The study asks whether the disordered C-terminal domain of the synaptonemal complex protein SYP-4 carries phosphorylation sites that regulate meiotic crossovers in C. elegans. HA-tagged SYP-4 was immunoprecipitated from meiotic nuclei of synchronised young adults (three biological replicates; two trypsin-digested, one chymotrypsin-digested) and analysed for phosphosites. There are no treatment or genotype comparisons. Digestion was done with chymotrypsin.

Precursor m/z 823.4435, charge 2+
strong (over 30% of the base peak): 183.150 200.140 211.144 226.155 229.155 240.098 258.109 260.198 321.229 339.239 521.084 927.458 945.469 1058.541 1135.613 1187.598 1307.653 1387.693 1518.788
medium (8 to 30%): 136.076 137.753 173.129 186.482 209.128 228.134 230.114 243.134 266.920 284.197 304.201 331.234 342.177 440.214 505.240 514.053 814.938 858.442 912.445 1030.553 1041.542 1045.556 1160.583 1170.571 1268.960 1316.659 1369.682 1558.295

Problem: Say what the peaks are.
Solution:
- 260.198: y2 +KL
- 331.234: y3 +A
- 1045.556: y9
- 1160.583: y10 +D
- 1307.653: y11 +F
- 226.155: b2 +KP
- 339.239: b3 +I
- 858.442: b7
- 945.469: b8 +S
- 1187.598: b10 +LE
- 209.128: b2-NH3
- 321.229: b3-H2O
- 927.458: b8-H2O
- 1170.571: b10-NH3
- 1369.682: b12-NH3
- 814.938: precursor-NH3(2+)
- 183.150: int PI-CO
- 200.140: int AK
- 211.144: int PI
- 230.114: int EQ-CO
- 240.098: int EQ-H2O
- 243.134: int LE
- 258.109: int EQ

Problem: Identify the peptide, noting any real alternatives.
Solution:
1. KPIFDEQSLEQAKL	0.99